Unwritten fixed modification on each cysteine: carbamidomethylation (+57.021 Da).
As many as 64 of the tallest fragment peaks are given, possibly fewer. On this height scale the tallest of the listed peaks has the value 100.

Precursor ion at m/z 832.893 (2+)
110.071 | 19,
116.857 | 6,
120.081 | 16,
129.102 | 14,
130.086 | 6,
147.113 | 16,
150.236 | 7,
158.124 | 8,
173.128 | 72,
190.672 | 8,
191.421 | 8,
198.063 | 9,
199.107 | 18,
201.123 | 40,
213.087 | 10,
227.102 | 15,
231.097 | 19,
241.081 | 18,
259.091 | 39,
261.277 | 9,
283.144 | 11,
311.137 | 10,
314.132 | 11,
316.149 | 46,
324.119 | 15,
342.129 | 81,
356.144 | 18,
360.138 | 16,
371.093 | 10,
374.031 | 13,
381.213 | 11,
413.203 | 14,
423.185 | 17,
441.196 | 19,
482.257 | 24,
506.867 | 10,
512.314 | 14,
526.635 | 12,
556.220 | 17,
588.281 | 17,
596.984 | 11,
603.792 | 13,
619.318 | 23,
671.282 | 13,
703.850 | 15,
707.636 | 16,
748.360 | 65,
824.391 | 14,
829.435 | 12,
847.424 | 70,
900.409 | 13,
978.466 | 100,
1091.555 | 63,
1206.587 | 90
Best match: EETVDLMVEHTSFK, very strong, 99%
Modifications: none | Formula: C72H113N17O26S | Intensity explained: 72% | Order taken from the database: S12-F13
Matched peaks:
y1: 147.113
y3: 381.213
y4: 482.257
y5: 619.318
y6: 748.360
y7: 847.424
y8: 978.466
y9: 1091.555
y10: 1206.587
y10++: 603.792
y12++: 703.850
b2: 259.091
b3: 360.138
y1-H2O: 129.102
y1-NH3: 130.086
b2-H2O: 241.081
b3-H2O: 342.129
b4-H2O: 441.196
b5-H2O: 556.220
a2: 231.097
int. TV-CO: 173.128
int. TV: 201.123
int. TVD: 316.149
Imm-H: 110.071
Imm-F: 120.081

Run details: Sampled organism(s): Homo sapiens. Fragmentation type: HCD.